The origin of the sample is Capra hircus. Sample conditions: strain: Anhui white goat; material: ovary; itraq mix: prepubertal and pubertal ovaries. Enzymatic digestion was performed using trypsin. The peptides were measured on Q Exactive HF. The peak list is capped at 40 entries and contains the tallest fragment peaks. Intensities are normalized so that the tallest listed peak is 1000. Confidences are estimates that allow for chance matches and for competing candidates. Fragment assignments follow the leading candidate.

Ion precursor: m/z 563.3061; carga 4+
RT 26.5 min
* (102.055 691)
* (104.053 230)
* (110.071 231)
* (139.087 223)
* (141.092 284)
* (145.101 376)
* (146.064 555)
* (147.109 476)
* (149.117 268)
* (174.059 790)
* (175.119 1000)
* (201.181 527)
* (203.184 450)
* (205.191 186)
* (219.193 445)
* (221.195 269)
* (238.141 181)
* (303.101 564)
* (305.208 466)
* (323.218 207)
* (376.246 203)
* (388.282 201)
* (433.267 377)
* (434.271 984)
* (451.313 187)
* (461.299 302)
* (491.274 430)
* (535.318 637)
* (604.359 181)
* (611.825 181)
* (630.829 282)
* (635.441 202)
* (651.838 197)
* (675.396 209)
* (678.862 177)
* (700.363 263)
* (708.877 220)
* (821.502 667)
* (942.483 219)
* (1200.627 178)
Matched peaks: 102.06 = Imm-E; 104.05 = Imm-M; 146.06 = a1; 174.06 = b1; 175.12 = y1; 238.14 = y4²⁺; 303.10 = b2; 611.83 = y11²⁺; 651.84 = y12-NH3²⁺; 700.36 = y13-NH3²⁺; 708.88 = y13²⁺
Sequence: (ac)-MEVK(itraq8)PPPGRPQPDSGRR
Estimated probability: 90%
Mods: acetylation on the N-terminus and an iTRAQ 8-plex tag on K4 | Molecular formula: C89[13C]7H160N31[15N]O28S | Intensity explained: 33% | Bonds covered: 6 of 16 | Organism: Capra hircus | Neutral mass: 2249.195 Da | Residues the ladder does not order: V3-K4, P7-D13, S14-R16